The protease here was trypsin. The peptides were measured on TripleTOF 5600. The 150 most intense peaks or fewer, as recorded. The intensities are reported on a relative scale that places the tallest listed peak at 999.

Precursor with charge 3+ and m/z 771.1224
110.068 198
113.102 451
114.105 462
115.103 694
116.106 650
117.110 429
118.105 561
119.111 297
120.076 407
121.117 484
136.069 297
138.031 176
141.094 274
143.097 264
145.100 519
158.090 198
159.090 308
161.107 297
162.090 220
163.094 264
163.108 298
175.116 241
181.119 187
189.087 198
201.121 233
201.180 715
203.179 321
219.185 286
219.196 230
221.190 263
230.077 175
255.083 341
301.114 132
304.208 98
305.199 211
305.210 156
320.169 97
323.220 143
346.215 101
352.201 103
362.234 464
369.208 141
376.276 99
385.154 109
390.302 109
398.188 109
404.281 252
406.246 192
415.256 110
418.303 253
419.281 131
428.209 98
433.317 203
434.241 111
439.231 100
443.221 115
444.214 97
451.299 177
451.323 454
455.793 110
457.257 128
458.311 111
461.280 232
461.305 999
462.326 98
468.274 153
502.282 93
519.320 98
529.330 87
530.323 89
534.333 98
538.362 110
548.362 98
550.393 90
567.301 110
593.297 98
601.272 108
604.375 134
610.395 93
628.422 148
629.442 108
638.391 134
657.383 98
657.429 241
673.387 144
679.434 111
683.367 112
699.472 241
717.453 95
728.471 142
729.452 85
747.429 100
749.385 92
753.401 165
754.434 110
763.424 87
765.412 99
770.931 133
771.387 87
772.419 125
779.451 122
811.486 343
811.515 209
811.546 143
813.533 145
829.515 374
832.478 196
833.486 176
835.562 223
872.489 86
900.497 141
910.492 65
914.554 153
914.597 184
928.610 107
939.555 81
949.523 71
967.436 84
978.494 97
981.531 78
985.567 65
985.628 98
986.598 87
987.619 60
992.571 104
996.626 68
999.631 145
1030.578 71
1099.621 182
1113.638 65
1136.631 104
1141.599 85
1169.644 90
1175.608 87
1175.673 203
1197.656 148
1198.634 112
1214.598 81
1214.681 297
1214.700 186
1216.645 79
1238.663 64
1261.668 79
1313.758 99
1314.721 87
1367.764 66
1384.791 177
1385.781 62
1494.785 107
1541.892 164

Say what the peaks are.
175.116 -> y1 +R | 458.311 -> y4 +LAV | 628.422 -> y6 +GL | 914.554 -> y9 +TNA | 985.567 -> y10 +A | 1099.621 -> y11 +N | 362.234 -> b1 +[iTRAQ8plex]-G | 461.305 -> b2 +V | 657.429 -> b4 +PV | 728.471 -> b5 +A | 829.515 -> b6 +T | 999.631 -> b8 +VA | 158.090 -> y1-NH3 | 811.486 -> b6-H2O | 433.317 -> a2 | 113.102 -> tag reporter | 114.105 -> tag reporter | 115.103 -> tag reporter | 116.106 -> tag reporter | 117.110 -> tag reporter | 118.105 -> tag reporter | 119.111 -> tag reporter | 121.117 -> tag reporter

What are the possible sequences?
  [iTRAQ8plex]-GVPVATVAVNNATNAGLLAVR (0.99)